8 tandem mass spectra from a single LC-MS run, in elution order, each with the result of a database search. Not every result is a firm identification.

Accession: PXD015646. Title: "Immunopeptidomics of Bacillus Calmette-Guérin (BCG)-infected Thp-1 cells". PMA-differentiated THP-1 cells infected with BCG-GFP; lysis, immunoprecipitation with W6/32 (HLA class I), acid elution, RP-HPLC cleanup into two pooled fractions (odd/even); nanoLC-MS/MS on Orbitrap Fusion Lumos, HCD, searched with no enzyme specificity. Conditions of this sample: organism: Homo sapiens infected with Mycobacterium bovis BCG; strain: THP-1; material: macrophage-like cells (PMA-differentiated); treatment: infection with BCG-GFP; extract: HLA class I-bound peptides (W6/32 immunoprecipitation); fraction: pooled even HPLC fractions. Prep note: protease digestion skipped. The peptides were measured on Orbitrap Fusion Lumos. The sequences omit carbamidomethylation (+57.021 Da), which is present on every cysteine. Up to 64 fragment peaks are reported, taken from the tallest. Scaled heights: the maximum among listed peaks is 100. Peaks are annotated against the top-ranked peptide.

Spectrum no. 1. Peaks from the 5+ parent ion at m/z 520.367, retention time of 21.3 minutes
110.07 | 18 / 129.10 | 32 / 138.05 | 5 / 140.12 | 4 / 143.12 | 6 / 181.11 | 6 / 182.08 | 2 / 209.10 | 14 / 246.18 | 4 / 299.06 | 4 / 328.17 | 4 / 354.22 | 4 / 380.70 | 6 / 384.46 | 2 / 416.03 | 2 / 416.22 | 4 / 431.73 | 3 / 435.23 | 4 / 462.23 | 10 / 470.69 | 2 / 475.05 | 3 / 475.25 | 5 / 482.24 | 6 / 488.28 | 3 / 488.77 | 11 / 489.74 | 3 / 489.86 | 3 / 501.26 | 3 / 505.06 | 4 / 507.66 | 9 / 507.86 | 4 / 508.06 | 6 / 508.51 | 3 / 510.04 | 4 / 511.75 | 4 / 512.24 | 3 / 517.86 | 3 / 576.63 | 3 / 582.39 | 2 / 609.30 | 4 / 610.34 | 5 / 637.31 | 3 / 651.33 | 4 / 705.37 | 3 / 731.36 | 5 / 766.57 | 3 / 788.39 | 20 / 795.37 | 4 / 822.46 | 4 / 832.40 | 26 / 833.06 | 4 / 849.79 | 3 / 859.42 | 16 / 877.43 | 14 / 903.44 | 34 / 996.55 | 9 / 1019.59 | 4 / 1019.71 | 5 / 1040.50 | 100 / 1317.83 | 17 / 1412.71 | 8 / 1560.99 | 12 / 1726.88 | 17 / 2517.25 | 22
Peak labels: none
Candidate: no reliable match

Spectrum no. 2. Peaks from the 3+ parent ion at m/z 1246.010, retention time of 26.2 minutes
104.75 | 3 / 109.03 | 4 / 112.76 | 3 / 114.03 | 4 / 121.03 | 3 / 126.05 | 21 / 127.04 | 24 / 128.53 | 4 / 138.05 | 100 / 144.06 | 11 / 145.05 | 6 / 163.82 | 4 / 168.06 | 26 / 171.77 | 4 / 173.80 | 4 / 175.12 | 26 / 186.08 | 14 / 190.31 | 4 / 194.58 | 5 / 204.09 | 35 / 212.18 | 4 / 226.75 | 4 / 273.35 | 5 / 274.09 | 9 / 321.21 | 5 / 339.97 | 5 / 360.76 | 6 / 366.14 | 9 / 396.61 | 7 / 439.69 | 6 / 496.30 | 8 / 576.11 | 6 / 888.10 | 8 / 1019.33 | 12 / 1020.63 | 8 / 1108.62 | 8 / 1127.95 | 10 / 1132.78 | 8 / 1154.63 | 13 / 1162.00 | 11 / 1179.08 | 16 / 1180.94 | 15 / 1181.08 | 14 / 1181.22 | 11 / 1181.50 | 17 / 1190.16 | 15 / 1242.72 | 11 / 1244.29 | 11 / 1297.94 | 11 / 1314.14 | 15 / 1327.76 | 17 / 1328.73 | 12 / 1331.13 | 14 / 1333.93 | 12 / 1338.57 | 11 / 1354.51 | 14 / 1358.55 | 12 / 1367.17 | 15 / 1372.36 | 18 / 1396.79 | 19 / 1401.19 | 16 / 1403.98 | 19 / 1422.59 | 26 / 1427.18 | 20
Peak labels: none
Candidate: unknown

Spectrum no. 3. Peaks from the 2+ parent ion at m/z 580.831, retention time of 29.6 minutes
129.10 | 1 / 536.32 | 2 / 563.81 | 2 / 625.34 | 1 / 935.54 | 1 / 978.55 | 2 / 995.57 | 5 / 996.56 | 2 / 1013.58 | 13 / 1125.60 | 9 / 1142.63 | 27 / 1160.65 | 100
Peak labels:
536.32  y4
625.34  b5
935.54  y7
978.55  b8-NH3
995.57  b8
1160.65  parent
Candidate: QPKRDLTRF - very likely, 90%
Modifications: none

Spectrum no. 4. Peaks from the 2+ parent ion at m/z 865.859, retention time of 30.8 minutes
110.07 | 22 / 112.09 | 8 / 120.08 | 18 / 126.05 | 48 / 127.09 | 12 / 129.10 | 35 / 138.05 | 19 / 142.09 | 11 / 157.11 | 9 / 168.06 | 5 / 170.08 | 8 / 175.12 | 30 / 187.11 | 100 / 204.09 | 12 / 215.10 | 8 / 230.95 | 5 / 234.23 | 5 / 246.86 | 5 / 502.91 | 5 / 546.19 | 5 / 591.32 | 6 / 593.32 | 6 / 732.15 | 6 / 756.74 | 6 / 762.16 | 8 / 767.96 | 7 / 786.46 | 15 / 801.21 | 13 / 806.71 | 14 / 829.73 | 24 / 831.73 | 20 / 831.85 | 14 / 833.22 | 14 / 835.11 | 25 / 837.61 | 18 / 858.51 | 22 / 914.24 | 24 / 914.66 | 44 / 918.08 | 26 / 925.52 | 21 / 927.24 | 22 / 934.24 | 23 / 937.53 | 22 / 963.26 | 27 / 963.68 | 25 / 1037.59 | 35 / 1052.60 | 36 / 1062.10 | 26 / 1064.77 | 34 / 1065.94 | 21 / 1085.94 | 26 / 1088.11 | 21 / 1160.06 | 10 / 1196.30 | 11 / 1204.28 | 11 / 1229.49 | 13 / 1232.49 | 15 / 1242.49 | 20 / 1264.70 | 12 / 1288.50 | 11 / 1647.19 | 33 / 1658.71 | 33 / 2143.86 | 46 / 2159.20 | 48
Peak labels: none
Candidate: unknown

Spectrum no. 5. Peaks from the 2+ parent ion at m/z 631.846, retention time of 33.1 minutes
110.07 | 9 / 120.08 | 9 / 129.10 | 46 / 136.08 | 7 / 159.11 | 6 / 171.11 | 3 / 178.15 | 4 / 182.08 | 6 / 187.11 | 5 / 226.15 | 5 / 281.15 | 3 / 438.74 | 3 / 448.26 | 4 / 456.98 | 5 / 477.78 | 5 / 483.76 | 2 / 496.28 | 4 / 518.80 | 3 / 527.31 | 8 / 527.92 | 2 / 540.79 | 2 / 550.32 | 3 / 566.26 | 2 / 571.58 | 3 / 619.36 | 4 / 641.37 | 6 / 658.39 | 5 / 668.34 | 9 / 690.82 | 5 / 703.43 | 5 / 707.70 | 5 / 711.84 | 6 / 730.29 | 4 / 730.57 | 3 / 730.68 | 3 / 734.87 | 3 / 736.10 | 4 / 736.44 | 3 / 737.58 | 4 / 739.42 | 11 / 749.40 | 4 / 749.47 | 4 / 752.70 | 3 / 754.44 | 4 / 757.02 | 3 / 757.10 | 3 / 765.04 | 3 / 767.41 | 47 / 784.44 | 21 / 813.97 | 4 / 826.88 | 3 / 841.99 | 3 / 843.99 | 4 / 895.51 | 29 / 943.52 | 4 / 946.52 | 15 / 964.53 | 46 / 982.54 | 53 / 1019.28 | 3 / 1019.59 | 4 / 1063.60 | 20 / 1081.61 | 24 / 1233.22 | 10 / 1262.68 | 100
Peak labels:
136.08  imm. Y
159.11  VS-CO internal
182.08  y1
187.11  VS internal
281.15  y2
448.26  b8++
496.28  y4
668.34  b6
739.42  a7
749.40  b7-H2O
767.41  b7
895.51  b8
964.53  b9-H2O
982.54  b9
1063.60  b10-H2O
1081.61  b10
1262.68  parent
Candidate: NPRVSNVKSVY - very likely, 90%
Modifications: none

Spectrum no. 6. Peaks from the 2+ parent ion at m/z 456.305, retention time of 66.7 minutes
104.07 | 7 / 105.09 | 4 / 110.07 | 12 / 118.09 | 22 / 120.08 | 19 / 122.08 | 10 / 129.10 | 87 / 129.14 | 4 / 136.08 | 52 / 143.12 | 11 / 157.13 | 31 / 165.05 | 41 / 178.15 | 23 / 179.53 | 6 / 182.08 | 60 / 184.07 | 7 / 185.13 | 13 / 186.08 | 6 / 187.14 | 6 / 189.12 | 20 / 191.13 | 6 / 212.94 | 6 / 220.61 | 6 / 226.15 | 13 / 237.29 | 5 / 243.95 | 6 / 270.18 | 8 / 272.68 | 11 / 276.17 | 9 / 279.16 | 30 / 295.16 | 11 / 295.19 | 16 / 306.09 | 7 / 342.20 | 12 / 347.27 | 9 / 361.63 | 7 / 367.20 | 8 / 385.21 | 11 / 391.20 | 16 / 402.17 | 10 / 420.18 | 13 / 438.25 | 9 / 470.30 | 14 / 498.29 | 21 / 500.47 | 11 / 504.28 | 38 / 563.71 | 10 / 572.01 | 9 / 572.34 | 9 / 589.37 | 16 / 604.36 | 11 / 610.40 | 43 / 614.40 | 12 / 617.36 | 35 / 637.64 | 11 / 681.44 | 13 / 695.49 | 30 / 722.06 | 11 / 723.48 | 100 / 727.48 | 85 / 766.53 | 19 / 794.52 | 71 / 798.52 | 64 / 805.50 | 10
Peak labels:
118.09  y1
157.13  a2
185.13  b2
189.12  y2
270.18  VGL internal
610.40  b6
614.40  y6
695.49  a7
723.48  b7
727.48  y7
766.53  a8
794.52  b8
798.52  y8
Candidate: LAIRVGLAV - very likely, 95%
Modifications: none

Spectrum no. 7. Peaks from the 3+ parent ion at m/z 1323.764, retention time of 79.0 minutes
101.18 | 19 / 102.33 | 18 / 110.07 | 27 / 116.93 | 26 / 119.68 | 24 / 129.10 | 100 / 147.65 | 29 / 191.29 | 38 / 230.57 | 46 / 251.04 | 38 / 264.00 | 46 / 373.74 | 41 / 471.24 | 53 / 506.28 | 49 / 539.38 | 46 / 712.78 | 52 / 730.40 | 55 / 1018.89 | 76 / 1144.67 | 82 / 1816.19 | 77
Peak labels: none
Candidate: unassigned

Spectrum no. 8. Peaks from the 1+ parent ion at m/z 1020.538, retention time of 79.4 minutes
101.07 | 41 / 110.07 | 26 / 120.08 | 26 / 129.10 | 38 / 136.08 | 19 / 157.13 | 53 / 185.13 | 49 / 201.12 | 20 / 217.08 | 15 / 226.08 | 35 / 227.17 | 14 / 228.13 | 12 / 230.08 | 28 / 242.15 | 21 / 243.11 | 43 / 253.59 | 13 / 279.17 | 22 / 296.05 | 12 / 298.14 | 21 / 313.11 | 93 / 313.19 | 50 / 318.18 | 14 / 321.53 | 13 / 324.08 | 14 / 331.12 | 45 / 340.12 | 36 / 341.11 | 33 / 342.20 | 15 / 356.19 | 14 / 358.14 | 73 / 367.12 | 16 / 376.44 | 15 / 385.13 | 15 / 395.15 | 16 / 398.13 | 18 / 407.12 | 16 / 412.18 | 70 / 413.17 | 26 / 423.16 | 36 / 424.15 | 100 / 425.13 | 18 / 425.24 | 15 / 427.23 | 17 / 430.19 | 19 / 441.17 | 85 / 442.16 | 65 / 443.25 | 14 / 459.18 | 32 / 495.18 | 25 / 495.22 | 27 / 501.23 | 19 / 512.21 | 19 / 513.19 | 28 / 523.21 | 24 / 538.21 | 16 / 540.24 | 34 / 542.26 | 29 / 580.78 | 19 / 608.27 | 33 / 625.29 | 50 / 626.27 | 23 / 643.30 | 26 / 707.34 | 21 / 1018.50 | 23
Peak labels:
101.07  imm. Q
120.08  imm. F
157.13  a2
185.13  b2
279.17  y2
313.19  b3
427.23  b4
542.26  b5
625.29  b6-H2O
626.27  b6-NH3
643.30  b6
Candidate: ALQNDTVFL - very likely, 95%
Modifications: none